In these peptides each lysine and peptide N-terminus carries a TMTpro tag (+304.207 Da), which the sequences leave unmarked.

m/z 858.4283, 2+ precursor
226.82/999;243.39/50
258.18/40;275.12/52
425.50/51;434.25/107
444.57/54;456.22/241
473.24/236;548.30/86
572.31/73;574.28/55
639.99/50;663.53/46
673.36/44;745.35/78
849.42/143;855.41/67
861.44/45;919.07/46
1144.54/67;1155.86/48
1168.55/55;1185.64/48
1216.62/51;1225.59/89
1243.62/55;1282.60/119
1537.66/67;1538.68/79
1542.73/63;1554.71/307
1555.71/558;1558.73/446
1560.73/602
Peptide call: ENGSYSTTVPNSR
Probability correct: 0.99
Molecular formula: C65[13C]7H115N19[15N]2O27 | Calculated monoisotopic mass: 1714.8447 Da | Intensity explained: 27% | Bond coverage: 6 of 12 | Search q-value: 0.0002 | Source protein: Uncharacterized protein (Bd3772, Q6MGZ3) | Measured neutral mass: 1714.842 Da | Order not fixed by the main ion series: G3-Y5, S6-T7, P10-R13
Fragment ions: 434.25 is b1, 456.22 is y4-NH3, 473.24 is y4, 548.30 is b2, 572.31 is y5, 673.36 is y6, 849.42 is parent-H2O++, 855.41 is b5, 861.44 is y8, 1144.54 is b8, 1168.55 is y11, 1225.59 is b9-H2O, 1243.62 is b9, 1282.60 is y12

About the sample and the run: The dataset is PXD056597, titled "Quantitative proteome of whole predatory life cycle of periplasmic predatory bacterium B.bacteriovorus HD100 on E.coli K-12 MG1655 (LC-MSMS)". Material from Bdellovibrio bacteriovorus HD100 was analysed. Experimental condition: strain: HD100 and K-12 MG1655; material: cell pellet; genotype: wild type; medium: Ca/HEPES buffer. enzyme=trypsin. MS used: Orbitrap Fusion Lumos.